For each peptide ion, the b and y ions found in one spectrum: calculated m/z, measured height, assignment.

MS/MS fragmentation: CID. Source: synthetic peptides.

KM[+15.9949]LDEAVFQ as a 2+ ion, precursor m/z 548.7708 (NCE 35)
(252.628 2) b4 2+,
(276.138 20) b2,
(294.145 75) y2,
(352.668 9) b6 2+,
(389.222 18) b3,
(393.213 5) y3,
(402.202 4) b7 2+,
(464.250 6) y4,
(475.736 16) b8 2+,
(504.249 6) b4,
(593.293 15) y5,
(633.291 4) b5,
(704.328 12) b6,
(708.320 15) y6,
(803.397 100) b7,
(821.404 18) y7,
(950.465 51) b8,
(968.439 69) y8

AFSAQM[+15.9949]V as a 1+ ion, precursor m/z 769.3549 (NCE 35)
(219.113 2) b2,
(265.122 11) y2,
(306.145 3) b3,
(377.182 6) b4,
(393.180 28) y3,
(464.217 17) y4,
(505.241 45) b5,
(551.249 59) y5,
(652.276 100) b6,
(698.318 3) y6

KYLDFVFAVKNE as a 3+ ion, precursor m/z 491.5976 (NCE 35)
(245.137 8) y4 2+,
(262.103 12) y2,
(280.656 14) y5 2+,
(354.190 100) y6 2+,
(383.710 44) b6 2+,
(390.198 24) y3,
(403.724 4) y7 2+,
(405.250 2) b3,
(457.245 58) b7 2+,
(477.258 3) y8 2+,
(520.277 4) b4,
(534.772 1) y9 2+,
(542.297 23) b9 2+,
(560.304 49) y5,
(606.345 12) b10 2+,
(663.366 7) b11 2+,
(667.345 42) b5,
(672.845 3) y11 2+,
(707.372 58) y6,
(766.413 83) b6,
(913.482 14) b7,
(984.519 5) b8,
(1083.587 2) b9

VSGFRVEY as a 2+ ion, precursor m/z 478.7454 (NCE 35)
(182.081 34) y1,
(187.108 29) b2,
(274.153 7) b5 2+,
(311.124 4) y2,
(323.687 2) b6 2+,
(385.695 7) y6 2+,
(388.208 37) b7 2+,
(391.198 3) b4,
(410.192 3) y3,
(429.211 8) y7 2+,
(547.299 6) b5,
(566.293 10) y4,
(646.367 13) b6,
(713.362 7) y5,
(770.383 100) y6,
(775.410 64) b7,
(857.415 35) y7

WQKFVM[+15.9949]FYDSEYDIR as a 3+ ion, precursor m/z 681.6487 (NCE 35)
(202.119 1) y3 2+,
(283.650 3) y4 2+,
(288.203 33) y2,
(295.658 2) b4 2+,
(315.145 15) b2,
(391.688 5) y6 2+,
(403.230 13) y3,
(418.710 14) b6 2+,
(443.240 9) b3,
(449.201 3) y7 2+,
(492.244 8) b7 2+,
(530.733 8) y8 2+,
(566.293 63) y4,
(573.776 22) b8 2+,
(590.309 6) b4,
(604.267 13) y9 2+,
(631.289 43) b9 2+,
(674.805 7) b10 2+,
(677.785 1) y10 2+,
(689.377 10) b5,
(695.336 24) y5,
(727.319 8) y11 2+,
(739.326 36) b11 2+,
(782.368 66) y6,
(800.853 7) y12 2+,
(820.858 10) b12 2+,
(836.412 17) b6,
(864.901 68) y13 2+,
(878.372 55) b13 2+,
(897.395 100) y7,
(928.930 15) y14 2+,
(934.914 5) b14 2+,
(983.481 11) b7,
(1060.458 25) y8,
(1146.544 7) b8,
(1207.527 11) y9,
(1261.571 5) b9

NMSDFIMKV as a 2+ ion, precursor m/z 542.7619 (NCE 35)
(246.181 33) y2,
(333.123 3) b3,
(377.222 12) y3,
(448.150 3) b4,
(484.222 25) b8 2+,
(485.740 5) y8 2+,
(490.306 7) y4,
(595.218 4) b5,
(637.374 4) y5,
(708.302 9) b6,
(752.401 10) y6,
(839.433 100) y7,
(967.438 8) b8

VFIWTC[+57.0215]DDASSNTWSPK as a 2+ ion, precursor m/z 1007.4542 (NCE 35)
(331.198 30) y3,
(360.228 10) b3,
(517.277 11) y4,
(546.307 19) b4,
(618.325 18) y5,
(647.355 10) b5,
(684.280 4) y12 2+,
(732.367 20) y6,
(734.804 7) y13 2+,
(807.386 8) b6,
(819.400 66) y7,
(827.844 100) y14 2+,
(884.386 68) y15 2+,
(906.432 69) y8,
(922.413 12) b7,
(957.920 7) y16 2+,
(977.469 27) y9,
(1037.440 13) b8,
(1092.496 25) y10,
(1108.477 24) b9,
(1195.509 13) b10,
(1207.523 34) y11,
(1282.541 4) b11,
(1367.553 69) y12,
(1396.584 9) b12,
(1468.601 87) y13,
(1497.631 10) b13,
(1654.680 34) y14,
(1683.711 35) b14,
(1767.764 3) y15,
(1770.743 21) b15

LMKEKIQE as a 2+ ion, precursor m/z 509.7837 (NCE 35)
(148.060 1) y1,
(245.132 15) b2,
(259.153 10) y4 2+,
(276.119 8) y2,
(323.674 1) y5 2+,
(372.228 2) b6 2+,
(373.227 4) b3,
(387.721 100) y6 2+,
(389.203 7) y3,
(436.257 17) b7 2+,
(453.242 54) y7 2+,
(502.269 12) b4,
(517.298 11) y4,
(630.364 8) b5,
(646.341 56) y5,
(743.448 13) b6,
(774.436 98) y6,
(871.507 6) b7,
(905.476 8) y7

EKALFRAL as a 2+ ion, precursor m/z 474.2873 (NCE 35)
(203.139 6) y2,
(258.145 8) b2,
(329.182 13) b3,
(359.240 25) y3,
(408.740 47) b7 2+,
(409.766 24) y7 2+,
(442.266 27) b4,
(506.309 71) y4,
(589.334 1) b5,
(619.393 43) y5,
(690.430 100) y6,
(745.436 1) b6,
(816.473 3) b7

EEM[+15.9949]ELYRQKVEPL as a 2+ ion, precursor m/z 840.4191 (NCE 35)
(358.197 2) y3,
(516.795 10) y8 2+,
(573.338 5) y9 2+,
(585.361 5) y5,
(612.290 8) b9 2+,
(648.255 5) b5,
(661.824 25) b10 2+,
(711.376 20) y11 2+,
(726.345 100) b11 2+,
(774.872 8) b12 2+,
(775.898 12) y12 2+,
(811.318 5) b6,
(869.520 12) y7,
(967.419 5) b7,
(1032.584 12) y8,
(1095.478 10) b8,
(1145.668 5) y9,
(1223.573 15) b9,
(1274.710 2) y10,
(1322.641 32) b10,
(1451.683 38) b11

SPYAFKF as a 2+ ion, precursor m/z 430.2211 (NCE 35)
(166.086 43) y1,
(185.092 26) b2,
(294.181 11) y2,
(338.179 75) y5 2+,
(347.682 16) b6 2+,
(348.155 26) b3,
(386.705 100) y6 2+,
(419.193 23) b4,
(441.250 36) y3,
(512.287 52) y4,
(566.261 21) b5,
(675.350 78) y5,
(694.356 61) b6,
(772.403 2) y6